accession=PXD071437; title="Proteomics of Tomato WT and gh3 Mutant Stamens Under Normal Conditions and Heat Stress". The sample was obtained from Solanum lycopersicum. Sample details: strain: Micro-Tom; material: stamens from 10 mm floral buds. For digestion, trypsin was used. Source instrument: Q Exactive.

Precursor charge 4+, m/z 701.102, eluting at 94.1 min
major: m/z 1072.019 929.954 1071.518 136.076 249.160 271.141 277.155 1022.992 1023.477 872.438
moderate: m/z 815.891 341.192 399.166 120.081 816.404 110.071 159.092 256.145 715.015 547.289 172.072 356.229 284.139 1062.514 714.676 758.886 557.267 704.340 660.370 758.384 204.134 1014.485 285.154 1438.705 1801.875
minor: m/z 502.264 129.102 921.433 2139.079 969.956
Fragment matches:
204.13 y2 +GK
341.19 y3 +H
557.27 y5 +SE
704.34 y6 +F
758.38 y13^2
815.89 y14^2 +D
872.44 y15^2 +I
929.95 y16^2 +D
1022.99 y17^2 +W
1071.52 y18^2 +P
714.68 y18^3
277.16 b2 +IY
547.29 b5 +VGN
660.37 b6 +I
129.10 y1-18
921.43 y16-17^2
1014.49 y17-17^2
1062.51 y18-18^2
249.16 a2
172.07 int GN
256.15 int PW-28
271.14 int VGN
284.14 int PW
285.15 int GNI
399.17 int PWD
110.07 immonium H
120.08 immonium F
136.08 immonium Y
159.09 immonium W
715.02 y18^3 isotope
758.89 y13^2 isotope
1072.02 y18^2 isotope
Sequence: IYVGNIPWDIDDARLEQVFSEHGK (high, 99%)
PTMs: none | Elemental formula: C127H189N33O39 | Share of listed intensity explained: 88% | Bond coverage: 12 of 23 | Species: Solanum lycopersicum | Observed mass: 2800.379 Da